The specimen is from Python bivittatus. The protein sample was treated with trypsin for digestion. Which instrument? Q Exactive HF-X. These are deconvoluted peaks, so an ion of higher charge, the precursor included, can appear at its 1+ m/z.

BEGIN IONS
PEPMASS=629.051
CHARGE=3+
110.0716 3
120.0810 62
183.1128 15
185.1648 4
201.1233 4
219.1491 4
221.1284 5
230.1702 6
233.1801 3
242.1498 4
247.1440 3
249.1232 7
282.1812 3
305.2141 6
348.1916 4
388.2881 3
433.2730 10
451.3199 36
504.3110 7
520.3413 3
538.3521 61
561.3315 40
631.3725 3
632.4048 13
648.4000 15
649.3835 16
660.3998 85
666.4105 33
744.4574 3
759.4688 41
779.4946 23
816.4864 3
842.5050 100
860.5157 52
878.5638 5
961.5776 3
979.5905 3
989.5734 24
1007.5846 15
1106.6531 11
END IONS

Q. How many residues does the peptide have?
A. The peptide is 12 residues long.

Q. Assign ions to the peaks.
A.
mz,ion
451.3199,y1+
538.3521,y2+
666.4105,y3+
779.4946,y4+
878.5638,y5+
433.2730,b1+
504.3110,b2+
561.3315,b3+
660.3998,b4+
759.4688,b5+
860.5157,b6+
1007.5846,b7+
1106.6531,b8+
520.3413,y2-H2O+
648.4000,y3-H2O+
649.3835,y3-NH3+
842.5050,b6-H2O+
989.5734,b7-H2O+
632.4048,a4+
979.5905,a7+
183.1128,internal VT-H2O
201.1233,internal VT
219.1491,internal FV-CO
221.1284,internal TF-CO
242.1498,internal IQ
247.1440,internal FV
249.1232,internal TF
348.1916,internal VTF
120.0810,imm. F
305.2141,tag ion

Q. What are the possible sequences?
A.
1) (tmtpro)-QAGVVTFVIQSK(tmtpro)	99%

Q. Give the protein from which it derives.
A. Collagen alpha-3(VI) chain isoform X1 (COL6A3, A0A9F5IM57), residues 965 to 976.

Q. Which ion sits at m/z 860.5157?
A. What appears at m/z 860.5157 is b6+, namely the first 6 residues (QAGVVT), charge 1+.

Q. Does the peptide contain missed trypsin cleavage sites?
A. Zero.